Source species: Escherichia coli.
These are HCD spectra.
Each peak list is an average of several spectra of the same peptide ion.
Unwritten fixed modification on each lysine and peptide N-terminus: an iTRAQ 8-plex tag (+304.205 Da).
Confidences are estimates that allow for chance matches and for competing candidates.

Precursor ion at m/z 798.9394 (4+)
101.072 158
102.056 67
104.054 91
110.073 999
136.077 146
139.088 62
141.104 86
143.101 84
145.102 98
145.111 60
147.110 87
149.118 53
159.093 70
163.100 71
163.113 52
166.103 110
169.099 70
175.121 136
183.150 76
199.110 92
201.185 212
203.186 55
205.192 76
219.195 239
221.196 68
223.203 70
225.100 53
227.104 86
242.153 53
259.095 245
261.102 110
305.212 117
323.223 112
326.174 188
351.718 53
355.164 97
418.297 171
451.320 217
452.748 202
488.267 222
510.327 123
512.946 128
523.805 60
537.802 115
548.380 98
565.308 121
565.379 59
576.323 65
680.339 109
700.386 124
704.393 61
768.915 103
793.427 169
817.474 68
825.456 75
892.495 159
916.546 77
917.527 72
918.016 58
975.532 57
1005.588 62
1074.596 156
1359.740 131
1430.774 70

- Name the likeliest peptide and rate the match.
  LFHSDAVPIDHLIAPEQLVIDNIYR - 99%

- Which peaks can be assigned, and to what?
    101.072 imm Q
  102.056 imm E
  110.073 imm H
  136.077 imm Y
  141.104 internal AP-28
  169.099 internal AP
  175.121 y_1
  199.110 internal PE-28
  225.100 internal HS
  227.104 internal PE
  242.153 internal QL
  305.212 cleaved tag
  326.174 internal PID
  351.718 b_3(2+)
  355.164 internal PEQ
  418.297 b_1
  452.748 b_5(2+)
  488.267 b_6(2+)
  512.946 b_11(3+)
  537.802 b_7(2+)
  565.308 y_4
  576.323 internal PIDHL
  680.339 y_5
  700.386 b_10(2+)
  768.915 b_11(2+)
  793.427 y_6
  825.456 b_12(2+)
  892.495 y_7
  917.527 b_14(2+)
  918.016 b_14(2+) M+1
  975.532 b_6
  1005.588 y_8
  1074.596 b_7
  1359.740 y_11
  1430.774 y_12